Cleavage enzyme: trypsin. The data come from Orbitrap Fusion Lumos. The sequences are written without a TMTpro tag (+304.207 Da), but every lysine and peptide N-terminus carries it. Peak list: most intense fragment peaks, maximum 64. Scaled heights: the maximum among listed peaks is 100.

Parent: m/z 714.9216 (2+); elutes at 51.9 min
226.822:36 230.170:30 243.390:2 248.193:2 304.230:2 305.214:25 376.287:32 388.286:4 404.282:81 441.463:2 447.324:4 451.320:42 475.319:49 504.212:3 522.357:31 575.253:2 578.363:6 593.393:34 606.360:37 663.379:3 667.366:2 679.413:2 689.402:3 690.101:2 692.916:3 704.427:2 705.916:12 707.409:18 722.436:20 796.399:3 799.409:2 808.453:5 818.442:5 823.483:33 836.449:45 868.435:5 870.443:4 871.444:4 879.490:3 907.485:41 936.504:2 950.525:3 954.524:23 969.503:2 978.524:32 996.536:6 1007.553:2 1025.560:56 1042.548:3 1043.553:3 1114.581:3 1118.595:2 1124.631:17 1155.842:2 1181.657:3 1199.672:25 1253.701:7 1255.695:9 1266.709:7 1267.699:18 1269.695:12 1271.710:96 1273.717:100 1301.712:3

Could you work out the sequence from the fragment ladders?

With m/z 714.9216 and charge 2+, the precursor has a neutral mass of 1427.829 Da.

Starting from water plus a proton (19.018), the y series reads from the C-terminus:
y1 451.320: +432.302 = K(+304.21)
y2 522.357: +71.037 = A
y3 593.393: +71.036 = A
y4 722.436: +129.043 = E
y5 823.483: +101.047 = T
y6 954.524: +131.041 = M
y7 1025.560: +71.036 = A
Subtracting the last y ion from MH+: 403.28 = V with the terminal +304.21

b ladder from the N-terminus, baseline proton = 1.007:
b1 404.282: +403.275 = V with the terminal +304.21
b2 475.319: +71.037 = A
b3 606.360: +131.041 = M
b4 707.409: +101.049 = T
b5 836.449: +129.040 = E
b6 907.485: +71.036 = A
b7 978.524: +71.039 = A
The gap from the last b ion to the whole peptide (MH+, less water) is 432.30, which corresponds to K(+304.21)

Peptide match VAMTEAAK; calc. mass 1427.830 Da.

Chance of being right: 99%
Ions assigned: 305.214 -> tag ion, 376.287 -> a1, 404.282 -> b1, 447.324 -> a2, 451.320 -> y1, 475.319 -> b2, 522.357 -> y2, 578.363 -> a3, 593.393 -> y3, 606.360 -> b3, 679.413 -> a4, 689.402 -> b4-H2O, 704.427 -> y4-H2O, 705.916 -> precursor-H2O^2, 707.409 -> b4, 722.436 -> y4, 808.453 -> a5, 818.442 -> b5-H2O, 823.483 -> y5, 836.449 -> b5, 879.490 -> a6, 907.485 -> b6, 936.504 -> y6-H2O, 950.525 -> a7, 954.524 -> y6, 978.524 -> b7, 1007.553 -> y7-H2O, 1025.560 -> y7